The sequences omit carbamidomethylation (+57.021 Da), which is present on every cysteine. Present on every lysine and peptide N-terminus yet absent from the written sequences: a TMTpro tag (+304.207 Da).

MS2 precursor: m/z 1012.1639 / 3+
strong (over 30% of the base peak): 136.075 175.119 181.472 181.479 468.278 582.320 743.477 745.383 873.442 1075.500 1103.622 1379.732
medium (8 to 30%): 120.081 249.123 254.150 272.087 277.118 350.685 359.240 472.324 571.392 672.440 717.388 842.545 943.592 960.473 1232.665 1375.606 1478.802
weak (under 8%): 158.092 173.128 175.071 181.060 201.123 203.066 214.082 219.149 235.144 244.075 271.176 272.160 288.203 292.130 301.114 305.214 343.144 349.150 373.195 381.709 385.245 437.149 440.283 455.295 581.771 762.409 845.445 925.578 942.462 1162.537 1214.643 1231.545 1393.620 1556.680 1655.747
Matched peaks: immonium F (120.08) | immonium Y (136.08) | y1-NH3 (158.09) | internal TV-CO (173.13) | internal SS (175.07) | y1 (175.12) | internal TV (201.12) | internal SD (203.07) | internal FE-CO (249.12) | internal TVA-H2O (254.15) | y2-NH3 (271.18) | internal TVA (272.16) | internal FE (277.12) | y2 (288.20) | internal YQ (292.13) | intact tag (305.21) | y3 (359.24) | internal ATVL (385.25) | internal FEC (437.15) | a1 (440.28) | y4-NH3 (455.30) | b1 (468.28) | y4 (472.32) | y5 (571.39) | b2 (582.32) | y6 (672.44) | a3 (717.39) | y7 (743.48) | b3 (745.38) | y8 (842.55) | a4 (845.45) | b4 (873.44) | y9-H2O (925.58) | b5-H2O (942.46) | y9 (943.59) | b5 (960.47) | b6 (1075.50) | y10 (1103.62) | b7 (1162.54) | b8-H2O (1231.55) | y11 (1232.67) | b10-H2O (1375.61) | y12 (1379.73) | b10 (1393.62) | y13 (1478.80) | b11 (1556.68) | b12 (1655.75)
Best match: YNYQSDSSGSYVFECTVATVLALR (very high, 99%)
Theoretical neutral mass: 3033.4714 Da | Explained intensity: 78% | Backbone bonds with an ion: 21 of 23 | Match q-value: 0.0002 | Protein: Alanine--tRNA ligase, cytoplasmic (Aars1, Q8BGQ7) | Stretches of unproven order: S8-S10

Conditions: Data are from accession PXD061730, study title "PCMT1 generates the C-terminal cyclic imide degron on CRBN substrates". The study covers Homo sapiens and Mus musculus. Conditions of this sample: run type: fraction series; material: hippocampus; tmt channels: wild type and Crbn knockout mice (4 each); fraction: 4. Proteins were digested with trypsin. Which instrument and fragmentation? Orbitrap Eclipse and HCD.